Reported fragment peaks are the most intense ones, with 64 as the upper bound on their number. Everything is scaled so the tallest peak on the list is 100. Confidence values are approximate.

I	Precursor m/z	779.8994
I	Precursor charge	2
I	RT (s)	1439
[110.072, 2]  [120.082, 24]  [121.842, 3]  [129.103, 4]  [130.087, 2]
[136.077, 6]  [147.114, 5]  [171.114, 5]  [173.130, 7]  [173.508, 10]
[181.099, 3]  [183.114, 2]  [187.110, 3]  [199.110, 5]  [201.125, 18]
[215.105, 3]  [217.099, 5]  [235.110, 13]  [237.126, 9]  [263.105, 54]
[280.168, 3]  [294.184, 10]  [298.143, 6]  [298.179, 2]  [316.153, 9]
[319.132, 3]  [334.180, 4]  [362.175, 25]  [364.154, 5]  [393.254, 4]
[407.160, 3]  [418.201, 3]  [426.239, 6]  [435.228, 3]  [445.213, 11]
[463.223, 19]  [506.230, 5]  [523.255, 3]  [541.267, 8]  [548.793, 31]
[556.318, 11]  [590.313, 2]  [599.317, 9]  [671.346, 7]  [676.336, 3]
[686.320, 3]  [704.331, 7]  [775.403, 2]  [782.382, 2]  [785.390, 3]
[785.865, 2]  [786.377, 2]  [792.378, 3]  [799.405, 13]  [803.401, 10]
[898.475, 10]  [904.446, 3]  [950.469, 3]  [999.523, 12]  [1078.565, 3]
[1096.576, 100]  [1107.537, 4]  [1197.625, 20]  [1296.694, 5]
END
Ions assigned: y(1) +K at 147.114, y(2) +F at 294.184, y(3) +V at 393.254, y(4) +Y at 556.318, y(5) +D at 671.346, y(6) +Q at 799.405, y(7) +V at 898.475, y(8) +T at 999.523, y(9) +P at 1096.576, y(9)++ at 548.793, y(10) +T at 1197.625, y(10)++ at 599.317, y(11) +V at 1296.694, b(2) +FD at 263.105, b(3) +V at 362.175, b(4) +T at 463.223, y(1)-H2O at 129.103, y(1)-NH3 at 130.087, y(6)-NH3 at 782.382, y(9)-H2O at 1078.565, y(10)-H2O++ at 590.313, b(4)-H2O at 445.213, a(2) at 235.110, a(3) at 334.180, a(4) at 435.228, int TP-CO at 171.114, int VT-CO at 173.130, int TP-H2O at 181.099, int VT-H2O at 183.114, int DV-CO at 187.110, int TP at 199.110, int VT at 201.125, int DV at 215.105, int VTP-H2O at 280.168, int DVT-H2O at 298.143, int VTP at 298.179, int DVT at 316.153, int QDY at 407.160, int PTVQ at 426.239, int VQDY at 506.230, int PTVQD at 541.267, int PTVQDY at 704.331, F immonium at 120.082, Y immonium at 136.077
Suggested sequence: FDVTPTVQDYVFK (near certain)
Elemental formula: C74H107N15O22; Precursor mass error: +8.2 ppm; Backbone bonds with an ion: 11 of 12; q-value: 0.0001; Source protein: Inositol-3-phosphate synthase (INO1, P11986); Residues: 45-57; Protein's organism: Saccharomyces cerevisiae; Observed mass: 1557.784 Da; Order taken from the database: F1-D2

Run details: Biological source: Saccharomyces cerevisiae. The sample: method: nano C18 LC, Orbitrap Fusion DDA, label-free. Protein cleavage by trypsin. The fragments were produced by HCD.